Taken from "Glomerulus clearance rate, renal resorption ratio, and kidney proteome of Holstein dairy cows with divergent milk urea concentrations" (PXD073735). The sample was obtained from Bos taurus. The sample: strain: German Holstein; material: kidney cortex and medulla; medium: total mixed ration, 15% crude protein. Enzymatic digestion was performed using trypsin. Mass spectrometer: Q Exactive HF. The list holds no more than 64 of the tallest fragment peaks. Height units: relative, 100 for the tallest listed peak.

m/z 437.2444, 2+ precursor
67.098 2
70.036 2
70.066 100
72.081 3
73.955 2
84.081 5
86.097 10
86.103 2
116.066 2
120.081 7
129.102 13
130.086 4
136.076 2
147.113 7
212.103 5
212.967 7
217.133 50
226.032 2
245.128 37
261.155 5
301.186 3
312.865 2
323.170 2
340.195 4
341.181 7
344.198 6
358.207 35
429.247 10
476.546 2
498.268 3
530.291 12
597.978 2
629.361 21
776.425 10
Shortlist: {"PFVTAPNK": "99%"}
Formula: C41H64N10O11 | Calculated monoisotopic mass: 872.4756 Da | Precursor mass error: -1.6 ppm | Share of listed intensity explained: 89% | Backbone bonds with an ion: 7 of 7 | Species: Bos taurus | Precursor neutral mass: 872.474 Da | Termini: one end was not made by the enzyme
Peaks accounted for:
- 70.07: immonium P
- 217.13: a2
- 245.13: b2
- 358.21: y3
- 629.36: y6
- 129.10: y1-18
- 530.29: y5
- 776.43: y7
- 429.25: y4
- 147.11: y1
- 341.18: y3-17
- 120.08: immonium F
- 344.20: b3
- 84.08: immonium K-17
- 212.10: internal PN
- 261.16: y2
- 130.09: y1-17
- 340.20: y3-18
- 498.27: b5-18
- 72.08: immonium V